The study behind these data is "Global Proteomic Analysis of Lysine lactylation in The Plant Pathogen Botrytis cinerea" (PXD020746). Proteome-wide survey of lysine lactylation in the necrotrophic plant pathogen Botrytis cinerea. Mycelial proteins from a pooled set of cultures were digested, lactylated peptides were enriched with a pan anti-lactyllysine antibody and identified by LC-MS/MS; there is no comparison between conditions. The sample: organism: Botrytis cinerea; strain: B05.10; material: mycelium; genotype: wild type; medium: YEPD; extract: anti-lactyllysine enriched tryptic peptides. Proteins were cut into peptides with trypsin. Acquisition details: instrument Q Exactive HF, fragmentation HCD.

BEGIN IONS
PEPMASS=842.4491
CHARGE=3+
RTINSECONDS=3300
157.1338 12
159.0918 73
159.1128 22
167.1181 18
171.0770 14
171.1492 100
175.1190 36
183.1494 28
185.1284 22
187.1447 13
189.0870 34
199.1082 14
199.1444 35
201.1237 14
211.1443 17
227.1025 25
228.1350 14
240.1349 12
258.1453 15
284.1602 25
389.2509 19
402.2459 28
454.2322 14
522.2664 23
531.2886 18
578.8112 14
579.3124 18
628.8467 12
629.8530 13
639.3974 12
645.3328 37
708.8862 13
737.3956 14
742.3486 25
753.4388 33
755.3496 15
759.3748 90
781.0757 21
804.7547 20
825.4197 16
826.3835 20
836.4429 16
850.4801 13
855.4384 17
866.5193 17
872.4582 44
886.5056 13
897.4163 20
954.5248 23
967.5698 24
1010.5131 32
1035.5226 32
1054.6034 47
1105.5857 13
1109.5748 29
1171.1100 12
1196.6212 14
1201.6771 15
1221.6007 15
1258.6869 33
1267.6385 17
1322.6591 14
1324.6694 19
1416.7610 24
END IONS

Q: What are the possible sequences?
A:
- IAMSSQHAALVSAGFSTLNHLLTR	99%

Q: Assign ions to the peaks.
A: a(2) (157.1338), b(2)-H2O (167.1181), y(1) (175.1190), b(2) (185.1284), internal VSA-H2O (240.1349), internal VSA (258.1453), y(3) (389.2509), y(11) 2+ (629.8530), y(5) (639.3974), y(13) 2+ (708.8862), y(21) 3+ (737.3956), y(6) (753.4388), b(7) (755.3496), y(22) 3+ (781.0757), y(23) 3+ (804.7547), b(8) (826.3835), precursor-H2O 3+ (836.4429), y(16) 2+ (850.4801), y(7) (866.5193), b(9) (897.4163), y(18) 2+ (954.5248), y(8) (967.5698), b(10) (1010.5131), y(9) (1054.6034), y(21) 2+ (1105.5857), b(11) (1109.5748), y(22) 2+ (1171.1100), b(12) (1196.6212), y(10) (1201.6771), y(11) (1258.6869), b(13) (1267.6385), b(14) (1324.6694), y(13) (1416.7610)